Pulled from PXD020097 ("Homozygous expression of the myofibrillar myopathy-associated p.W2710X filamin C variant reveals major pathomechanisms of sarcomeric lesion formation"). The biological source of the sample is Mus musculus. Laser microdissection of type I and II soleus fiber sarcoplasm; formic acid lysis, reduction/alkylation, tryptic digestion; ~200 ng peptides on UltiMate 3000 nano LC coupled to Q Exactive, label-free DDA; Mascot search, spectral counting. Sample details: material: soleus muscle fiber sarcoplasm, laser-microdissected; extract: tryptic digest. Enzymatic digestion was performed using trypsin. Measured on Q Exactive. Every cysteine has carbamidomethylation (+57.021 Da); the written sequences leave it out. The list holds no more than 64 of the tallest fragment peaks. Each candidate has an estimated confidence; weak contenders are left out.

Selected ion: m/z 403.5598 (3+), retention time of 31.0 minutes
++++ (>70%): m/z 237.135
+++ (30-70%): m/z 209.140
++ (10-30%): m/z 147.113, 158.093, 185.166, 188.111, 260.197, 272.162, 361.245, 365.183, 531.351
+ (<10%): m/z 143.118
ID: HVPSQEGLTLK
How sure: very strong, 99%
Competing matches: none found
Mods: none | Formula: C53H89N15O17 | Calculated monoisotopic mass: 1207.6561 Da | Matched intensity: 76% | Backbone bonds with an ion: 5 of 10 | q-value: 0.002 | Protein's organism: Mus musculus | Observed mass: 1207.658 Da | Residues whose order the peaks leave open: H1-V2, P3-E6, G7-L8
What each peak is:
  147.113 y1
  260.197 y2
  361.245 y3
  531.351 y5
  237.135 b2
  209.140 a2
  272.162 int. GLT